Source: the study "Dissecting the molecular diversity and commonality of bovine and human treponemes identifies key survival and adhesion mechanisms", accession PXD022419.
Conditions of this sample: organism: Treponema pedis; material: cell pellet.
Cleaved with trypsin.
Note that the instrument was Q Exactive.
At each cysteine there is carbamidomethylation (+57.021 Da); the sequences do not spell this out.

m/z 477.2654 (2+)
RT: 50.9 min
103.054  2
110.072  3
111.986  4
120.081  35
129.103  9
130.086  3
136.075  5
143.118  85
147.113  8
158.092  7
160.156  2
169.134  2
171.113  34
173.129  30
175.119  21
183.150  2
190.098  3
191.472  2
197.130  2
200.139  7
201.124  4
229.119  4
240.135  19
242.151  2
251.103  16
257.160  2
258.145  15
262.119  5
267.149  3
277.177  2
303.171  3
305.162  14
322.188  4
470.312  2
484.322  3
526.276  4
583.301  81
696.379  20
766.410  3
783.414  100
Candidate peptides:
  AVSLGGFFR (very high)
Mass error: +3.3 ppm
Cleavages seen: 6 of 8
Ion assignments: y1 = 175.119, y2 = 322.188, y4 = 526.276, y5 = 583.301, y6 = 696.379, y7 = 783.414, b2 = 171.113, b3 = 258.145, y1-NH3 = 158.092, y2-NH3 = 305.162, b3-H2O = 240.135, a2 = 143.118, int. SL-CO = 173.129, int. SL = 201.124, int. GGF = 262.119, imm(F) = 120.081